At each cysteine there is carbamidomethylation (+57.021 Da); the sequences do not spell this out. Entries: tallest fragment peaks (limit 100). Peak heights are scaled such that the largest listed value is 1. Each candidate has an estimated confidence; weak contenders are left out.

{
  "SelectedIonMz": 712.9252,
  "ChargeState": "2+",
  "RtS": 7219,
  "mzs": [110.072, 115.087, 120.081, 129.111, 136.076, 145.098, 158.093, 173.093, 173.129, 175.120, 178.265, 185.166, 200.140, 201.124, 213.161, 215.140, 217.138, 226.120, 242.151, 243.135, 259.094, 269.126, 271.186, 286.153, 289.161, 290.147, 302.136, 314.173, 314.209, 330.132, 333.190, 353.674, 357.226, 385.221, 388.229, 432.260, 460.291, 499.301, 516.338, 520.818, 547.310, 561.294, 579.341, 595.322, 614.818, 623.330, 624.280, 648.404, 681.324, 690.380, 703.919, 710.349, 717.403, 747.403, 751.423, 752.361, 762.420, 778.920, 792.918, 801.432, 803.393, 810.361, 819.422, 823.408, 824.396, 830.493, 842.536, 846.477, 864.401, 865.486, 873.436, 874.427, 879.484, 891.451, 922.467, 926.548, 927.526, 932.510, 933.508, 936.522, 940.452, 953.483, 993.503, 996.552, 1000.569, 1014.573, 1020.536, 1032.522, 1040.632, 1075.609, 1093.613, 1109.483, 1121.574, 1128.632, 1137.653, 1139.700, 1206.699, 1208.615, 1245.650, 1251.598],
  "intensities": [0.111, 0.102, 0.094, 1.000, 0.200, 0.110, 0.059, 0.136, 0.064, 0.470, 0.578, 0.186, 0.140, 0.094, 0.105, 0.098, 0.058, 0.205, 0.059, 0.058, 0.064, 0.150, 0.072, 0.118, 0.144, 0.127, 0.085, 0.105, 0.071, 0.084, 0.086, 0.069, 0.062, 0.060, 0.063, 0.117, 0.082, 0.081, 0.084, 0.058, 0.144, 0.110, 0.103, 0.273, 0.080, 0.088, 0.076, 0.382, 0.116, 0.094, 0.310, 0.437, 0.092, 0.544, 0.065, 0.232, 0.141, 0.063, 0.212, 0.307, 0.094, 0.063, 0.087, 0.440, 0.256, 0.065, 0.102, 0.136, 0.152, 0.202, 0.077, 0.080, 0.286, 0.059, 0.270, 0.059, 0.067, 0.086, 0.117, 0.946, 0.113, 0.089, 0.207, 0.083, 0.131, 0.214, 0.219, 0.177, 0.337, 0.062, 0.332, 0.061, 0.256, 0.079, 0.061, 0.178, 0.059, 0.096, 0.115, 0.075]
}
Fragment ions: 175.120 is y(1) | 499.301 is y(5) | 717.403 is y(7) | 830.493 is y(8) | 1040.632 is y(10) | 520.818 is y(10)^2+ | 1139.700 is y(11) | 648.404 is y(12)^2+ | 286.153 is b(2) | 385.221 is b(3) | 926.548 is b(8) | 1137.653 is b(11) | 158.093 is y(1)-NH3 | 269.126 is b(2)-NH3 | 357.226 is a(3) | 703.919 is prec-H2O^2+ | 120.081 is F immonium
Assignment: ERVPIIAFGPGIR (99%)
Modified residues: none | Monoisotopic mass: 1423.8300 Da | Bond coverage: 8 of 12 | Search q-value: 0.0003 | Observed mass: 1423.836 Da

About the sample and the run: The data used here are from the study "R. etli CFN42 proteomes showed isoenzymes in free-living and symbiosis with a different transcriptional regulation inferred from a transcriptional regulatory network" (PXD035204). The sample analysed here came from Rhizobium etli CFN 42. Sample conditions: strain: CFN42; material: bacteroids from root nodules; setting: symbiosis with Phaseolus vulgaris; time: 18 days post-inoculation. enzyme=trypsin. The mass spectrometer used was LTQ, with HCD as the fragmentation method.